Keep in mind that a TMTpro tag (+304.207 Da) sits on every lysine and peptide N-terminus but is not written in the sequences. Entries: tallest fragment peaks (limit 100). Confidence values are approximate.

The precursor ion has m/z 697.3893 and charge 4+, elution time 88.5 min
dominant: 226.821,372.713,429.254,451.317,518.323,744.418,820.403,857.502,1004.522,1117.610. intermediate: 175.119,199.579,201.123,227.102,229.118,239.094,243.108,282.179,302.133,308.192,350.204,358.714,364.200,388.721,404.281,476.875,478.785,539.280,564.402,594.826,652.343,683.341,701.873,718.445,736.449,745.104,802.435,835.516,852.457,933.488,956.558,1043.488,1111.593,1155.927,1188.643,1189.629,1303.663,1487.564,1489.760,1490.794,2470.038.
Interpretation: VNPELVEVLSVDALAIHEEHLR, confident
Elemental formula: C118[13C]7H205N31[15N]2O38; Calculated mass: 2785.5299 Da; Mass error: -0.6 ppm; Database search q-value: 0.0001; Residues the ladder does not order: P3-E4, V6-L9, E18-L21
Assignments: y1 175.119 | internal LS 201.123 | internal PE 227.102 | internal VE 229.118 | internal SVD 302.133 | b1 404.281 | b2 518.323 | y10 2+ 594.826 | y11 2+ 652.343 | y5 683.341 | y12 2+ 701.873 | b4 744.418 | y6 820.403 | b5 857.502 | y7 933.488 | y8 1004.522 | y9 1117.610 | y10 1188.643 | y11 1303.663 | y13 1489.760

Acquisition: Digest: trypsin. Spectra from Orbitrap Fusion Lumos.